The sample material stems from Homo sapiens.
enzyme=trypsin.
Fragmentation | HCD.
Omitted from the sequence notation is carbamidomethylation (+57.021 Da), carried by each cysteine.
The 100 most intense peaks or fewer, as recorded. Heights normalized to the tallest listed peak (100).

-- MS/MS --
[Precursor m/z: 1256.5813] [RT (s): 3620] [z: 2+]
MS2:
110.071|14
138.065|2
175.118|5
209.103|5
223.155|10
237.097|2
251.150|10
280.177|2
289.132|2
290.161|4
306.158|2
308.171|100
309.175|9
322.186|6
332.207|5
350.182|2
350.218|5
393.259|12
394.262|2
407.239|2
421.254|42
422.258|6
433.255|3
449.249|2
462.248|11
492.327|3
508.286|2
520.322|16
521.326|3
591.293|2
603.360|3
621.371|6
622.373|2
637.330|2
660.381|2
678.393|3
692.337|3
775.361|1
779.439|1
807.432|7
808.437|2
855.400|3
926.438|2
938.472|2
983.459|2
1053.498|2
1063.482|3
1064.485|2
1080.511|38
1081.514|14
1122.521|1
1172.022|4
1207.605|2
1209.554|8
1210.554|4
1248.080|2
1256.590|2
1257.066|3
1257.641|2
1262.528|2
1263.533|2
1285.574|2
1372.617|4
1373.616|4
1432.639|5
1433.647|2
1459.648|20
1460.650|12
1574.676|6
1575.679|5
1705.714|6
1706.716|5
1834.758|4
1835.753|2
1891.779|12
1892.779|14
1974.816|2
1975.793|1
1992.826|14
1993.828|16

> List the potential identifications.
VAHIVTGEMDSYEPGAYTEGVMR - almost certain, 99%

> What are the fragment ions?
| m/z | ion |
|---|---|
| 308.171 | b3+ |
| 421.254 | b4+ |
| 1080.511 | y10+ |
| 1459.648 | y13+ |
| 520.322 | b5+ |
| 1993.828 | y18+ iso1 |
| 1081.514 | y10+ iso1 |
| 110.071 | immonium H |
| 1992.826 | y18+ |
| 1892.779 | y17+ iso1 |
| 393.259 | a4+ |
| 1460.650 | y13+ iso1 |
| 1891.779 | y17+ |
| 462.248 | y4+ |
| 223.155 | internal HI-CO |
| 251.150 | internal HI |
| 309.175 | b3+ iso1 |
| 1209.554 | y11+ |
| 807.432 | b8+ |
| 322.186 | internal AHI |
| 422.258 | b4+ iso1 |
| 1574.676 | y14+ |
| 1705.714 | y15+ |
| 621.371 | b6+ |
| 1706.716 | y15+ iso1 |
| 350.218 | internal HIV |
| 1575.679 | y14+ iso1 |
| 175.118 | y1+ |
| 209.103 | internal AH |
| 1432.639 | b13+ |
| 1210.554 | y11+ iso1 |
| 1372.617 | y12+ |
| 290.161 | b3-H2O+ |
| 1373.616 | y12+ iso1 |
| 1834.758 | y16+ |
| 603.360 | b6-H2O+ |
| 692.337 | y6+ |
| 492.327 | a5+ |
| 855.400 | y7+ |
| 521.326 | b5+ iso1 |
| 678.393 | b7+ |
| 1063.482 | y10-NH3+ |
| 1433.647 | b13+ iso1 |
| 591.293 | y5+ |
| 1053.498 | b10+ |
| 1285.574 | b12-H2O+ |
| 1835.753 | y16+ iso1 |
| 280.177 | a3+ |
| 938.472 | b9+ |
| 306.158 | y2+ |
| 660.381 | b7-H2O+ |
| 808.437 | b8+ iso1 |
| 394.262 | a4+ iso1 |
| 1974.816 | y18-H2O+ |
| 289.132 | y2-NH3+ |
| 622.373 | b6+ iso1 |
| 983.459 | y9+ |
| 926.438 | y8+ |
| 1064.485 | y10-NH3+ iso1 |
| 1975.793 | y18-NH3+ |
| 1122.521 | b11-H2O+ |
| 779.439 | a8+ |

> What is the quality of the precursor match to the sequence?
Against the calculated m/z of 1256.5778, the error is +2.8 ppm.

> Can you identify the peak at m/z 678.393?
It is b7+ at m/z 678.393: the first 7 residues (VAHIVTG), charge 1+.